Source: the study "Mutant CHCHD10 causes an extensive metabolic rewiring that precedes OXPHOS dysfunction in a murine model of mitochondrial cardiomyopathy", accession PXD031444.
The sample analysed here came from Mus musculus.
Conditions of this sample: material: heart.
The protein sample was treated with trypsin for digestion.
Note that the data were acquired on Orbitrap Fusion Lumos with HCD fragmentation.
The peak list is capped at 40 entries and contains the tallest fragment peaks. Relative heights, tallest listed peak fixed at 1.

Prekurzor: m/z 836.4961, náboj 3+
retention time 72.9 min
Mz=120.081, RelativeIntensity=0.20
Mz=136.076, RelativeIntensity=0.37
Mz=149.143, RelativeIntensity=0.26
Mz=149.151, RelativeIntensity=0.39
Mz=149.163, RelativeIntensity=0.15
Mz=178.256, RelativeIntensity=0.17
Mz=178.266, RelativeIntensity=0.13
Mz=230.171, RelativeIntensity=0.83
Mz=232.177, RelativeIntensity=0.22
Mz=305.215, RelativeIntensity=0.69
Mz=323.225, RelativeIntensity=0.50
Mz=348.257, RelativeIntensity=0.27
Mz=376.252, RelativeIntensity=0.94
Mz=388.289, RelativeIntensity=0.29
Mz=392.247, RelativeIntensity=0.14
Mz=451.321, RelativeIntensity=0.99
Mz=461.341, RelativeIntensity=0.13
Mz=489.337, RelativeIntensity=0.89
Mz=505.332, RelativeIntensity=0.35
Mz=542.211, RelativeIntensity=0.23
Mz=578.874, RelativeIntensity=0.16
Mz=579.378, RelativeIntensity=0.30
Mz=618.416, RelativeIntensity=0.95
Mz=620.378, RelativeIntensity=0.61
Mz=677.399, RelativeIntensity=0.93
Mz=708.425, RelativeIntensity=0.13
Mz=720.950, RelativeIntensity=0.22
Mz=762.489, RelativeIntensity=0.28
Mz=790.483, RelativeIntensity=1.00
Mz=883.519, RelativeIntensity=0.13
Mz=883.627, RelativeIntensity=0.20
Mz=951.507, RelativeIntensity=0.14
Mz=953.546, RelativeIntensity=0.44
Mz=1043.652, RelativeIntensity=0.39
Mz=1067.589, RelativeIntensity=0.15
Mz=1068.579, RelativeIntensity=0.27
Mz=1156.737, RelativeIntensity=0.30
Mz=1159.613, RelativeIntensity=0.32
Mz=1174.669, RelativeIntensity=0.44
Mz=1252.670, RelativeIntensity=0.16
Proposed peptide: [TMTpro]-ALMGLYNGQVLC[Carbamidomethyl]K[TMTpro]K[TMTpro]
Probability correct: 0.99
PTMs: a TMTpro tag on the N-terminus, carbamidomethylation on C12, a TMTpro tag on K13 and a TMTpro tag on K14 | Mass error: +3.2 ppm | Share of listed intensity explained: 58% | Backbone bonds with an ion: 12 of 13 | Protein match: Trifunctional enzyme subunit alpha, mitochondrial (Hadha, Q8BMS1) | Organism: Mus musculus | Neutral mass: 2506.466 Da | Order taken from the database: G8-Q9
Ion assignments: 451.321 (y1), 883.627 (y2), 1043.652 (y3), 1156.737 (y4), 578.874 (y4^2), 720.950 (y7^2), 376.252 (b1), 489.337 (b2), 620.378 (b3), 677.399 (b4), 790.483 (b5), 953.546 (b6), 1067.589 (b7), 1252.670 (b9), 348.257 (a1), 461.341 (a2), 762.489 (a5), 136.076 (Imm-Y), 305.215 (tag ion)